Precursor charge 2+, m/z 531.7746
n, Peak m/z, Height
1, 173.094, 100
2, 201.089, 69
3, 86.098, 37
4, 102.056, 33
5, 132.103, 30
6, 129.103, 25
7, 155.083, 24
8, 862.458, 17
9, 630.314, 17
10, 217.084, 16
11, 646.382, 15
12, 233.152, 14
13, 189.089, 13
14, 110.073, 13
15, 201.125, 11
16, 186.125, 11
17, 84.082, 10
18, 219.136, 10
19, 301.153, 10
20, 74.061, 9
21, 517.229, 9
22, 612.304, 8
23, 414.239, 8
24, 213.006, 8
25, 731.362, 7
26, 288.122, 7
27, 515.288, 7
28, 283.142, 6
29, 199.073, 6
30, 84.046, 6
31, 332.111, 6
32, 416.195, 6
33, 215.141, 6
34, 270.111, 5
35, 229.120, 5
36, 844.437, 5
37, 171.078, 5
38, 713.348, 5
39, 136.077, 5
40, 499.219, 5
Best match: AESEDGKLTL, probability 0.99
Molecular formula: C44H75N11O19
Explained intensity: 70%
Bonds covered: 5 of 9
Observed mass: 1061.535 Da
Order taken from the database: A1-E2, D5-L8
Fragment annotation: imm T (74.061) | imm E-H2O (84.046) | imm K-NH3 (84.082) | imm L/I (86.098) | imm E (102.056) | y1 (132.103) | a2 (173.094) | int. GK (186.125) | int. ES-CO (189.089) | int. ES-H2O (199.073) | b2 (201.089) | y2-H2O (215.141) | int. ES (217.084) | y2 (233.152) | b3-H2O (270.111) | b3 (288.122) | int. DGK (301.153) | int. SED (332.111) | int. DGKL (414.239) | y6 (646.382) | y8 (862.458)

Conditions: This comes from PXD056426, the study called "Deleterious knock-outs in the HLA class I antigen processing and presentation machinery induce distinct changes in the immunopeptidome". The sample originates from Homo sapiens. HLA-I complexes immunoprecipitated with cross-linked W6/32 antibody from 10^8 cells, C18 desalting, iRT spike-in; Easy-nLC 1200 with 450 mm C18 column, 120 min gradient, Q Exactive HF-X, DDA Top20 and DIA. Sample conditions: strain: HAP1; material: cultured cells; extract: HLA class I immunopeptides (W6/32 immunoprecipitation). There was no protease digestion in this experiment. Fragment ions were generated by HCD.